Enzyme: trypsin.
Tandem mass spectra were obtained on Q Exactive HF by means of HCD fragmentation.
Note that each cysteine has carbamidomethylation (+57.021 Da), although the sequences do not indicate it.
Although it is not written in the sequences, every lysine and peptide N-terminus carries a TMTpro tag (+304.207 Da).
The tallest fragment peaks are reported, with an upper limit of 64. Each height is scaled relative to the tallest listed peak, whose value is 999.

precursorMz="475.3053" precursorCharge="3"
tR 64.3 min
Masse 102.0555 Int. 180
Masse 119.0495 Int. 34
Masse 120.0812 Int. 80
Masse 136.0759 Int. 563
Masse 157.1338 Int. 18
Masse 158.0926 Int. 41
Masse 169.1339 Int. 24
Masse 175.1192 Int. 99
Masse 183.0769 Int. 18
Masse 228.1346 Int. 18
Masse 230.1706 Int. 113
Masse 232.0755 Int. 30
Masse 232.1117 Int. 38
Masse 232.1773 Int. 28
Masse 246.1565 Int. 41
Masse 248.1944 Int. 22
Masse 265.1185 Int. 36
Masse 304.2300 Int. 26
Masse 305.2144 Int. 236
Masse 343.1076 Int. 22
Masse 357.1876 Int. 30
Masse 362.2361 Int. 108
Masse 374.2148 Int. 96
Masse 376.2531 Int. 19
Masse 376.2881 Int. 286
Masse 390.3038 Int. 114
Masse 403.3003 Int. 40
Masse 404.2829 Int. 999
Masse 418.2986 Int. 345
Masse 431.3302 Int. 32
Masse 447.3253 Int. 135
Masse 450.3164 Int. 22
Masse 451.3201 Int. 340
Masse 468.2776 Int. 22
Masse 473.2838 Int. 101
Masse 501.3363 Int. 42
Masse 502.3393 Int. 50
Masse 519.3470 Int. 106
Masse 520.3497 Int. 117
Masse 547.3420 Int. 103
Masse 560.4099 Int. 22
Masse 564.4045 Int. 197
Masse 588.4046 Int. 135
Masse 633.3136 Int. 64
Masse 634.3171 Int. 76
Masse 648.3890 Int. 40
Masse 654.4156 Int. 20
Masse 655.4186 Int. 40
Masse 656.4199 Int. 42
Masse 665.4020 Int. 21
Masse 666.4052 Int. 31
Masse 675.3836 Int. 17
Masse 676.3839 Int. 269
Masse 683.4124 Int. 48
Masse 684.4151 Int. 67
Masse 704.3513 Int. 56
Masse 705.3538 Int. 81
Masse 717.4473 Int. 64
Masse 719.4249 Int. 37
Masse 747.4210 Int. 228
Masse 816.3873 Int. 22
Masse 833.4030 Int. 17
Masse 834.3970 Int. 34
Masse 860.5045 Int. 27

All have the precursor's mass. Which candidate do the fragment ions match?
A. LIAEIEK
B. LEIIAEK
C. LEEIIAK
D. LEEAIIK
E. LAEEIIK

D; LEEAIIK. Matched fragment ions of the b and y series: 2 for A, 3 for B, 4 for C, 7 for D and 5 for E.

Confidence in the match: highly likely, 95%
Peak labels: 451.3201 y1; 564.4045 y2; 418.2986 b1; 547.3420 b2; 676.3839 b3; 747.4210 b4; 860.5045 b5; 390.3038 a1; 519.3470 a2; 648.3890 a3; 719.4249 a4; 102.0555 Imm-E; 305.2144 intact tag
Likely interfering peptide: VALEACVQAR, charge 3, m/z 474.27; its peaks: 175.1192 y1; 246.1565 y2; 374.2148 y3; 473.2838 y4; 588.4046 b3; 633.3136 y5; 704.3513 y6; 717.4473 b4